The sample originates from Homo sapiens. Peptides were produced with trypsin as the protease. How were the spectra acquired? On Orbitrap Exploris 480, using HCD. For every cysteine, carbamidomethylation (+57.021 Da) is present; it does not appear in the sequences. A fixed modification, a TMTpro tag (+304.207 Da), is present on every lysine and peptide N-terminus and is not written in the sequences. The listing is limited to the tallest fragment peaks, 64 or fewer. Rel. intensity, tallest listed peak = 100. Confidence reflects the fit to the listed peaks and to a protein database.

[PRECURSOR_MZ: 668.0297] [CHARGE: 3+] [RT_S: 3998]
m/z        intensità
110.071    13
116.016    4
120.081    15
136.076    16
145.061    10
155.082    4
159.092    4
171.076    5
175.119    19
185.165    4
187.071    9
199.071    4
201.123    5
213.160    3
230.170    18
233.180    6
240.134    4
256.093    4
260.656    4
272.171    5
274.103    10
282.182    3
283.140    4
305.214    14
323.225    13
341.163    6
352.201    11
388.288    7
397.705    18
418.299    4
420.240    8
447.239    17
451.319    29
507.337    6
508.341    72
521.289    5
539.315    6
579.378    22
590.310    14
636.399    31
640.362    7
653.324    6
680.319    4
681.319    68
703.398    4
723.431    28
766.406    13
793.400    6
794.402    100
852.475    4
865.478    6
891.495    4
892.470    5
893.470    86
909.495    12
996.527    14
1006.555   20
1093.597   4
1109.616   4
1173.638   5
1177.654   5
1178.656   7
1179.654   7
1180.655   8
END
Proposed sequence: DTCIVISGESGAGK, high
Formula: C72[13C]14H146N18[15N]4O29S
Calculated monoisotopic mass: 2001.0698 Da
Bonds covered: 13 of 13
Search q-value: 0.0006
Observed mass: 2001.067 Da
Explained peaks: 794.402 b4+ | 893.470 b5+ | 508.341 y2+ | 681.319 b3+ | 636.399 y4+ | 451.319 y1+ | 723.431 y5+ | 579.378 y3+ | 1006.555 b6+ | 996.527 y8+ | 305.214 intact tag | 766.406 a4+ | 909.495 y7+ | 274.103 int(SGE) | 145.061 int(SG) | 187.071 int(GE) | 420.240 b1+ | 865.478 a5+ | 653.324 a3+ | 892.470 y7-NH3+ | 201.123 int(IS) | 521.289 b2+ | 1109.616 y9+ | 256.093 int(SGE-H2O) | 852.475 y6+ | 185.165 int(IV-CO) | 1093.597 b7+ | 213.160 int(IV)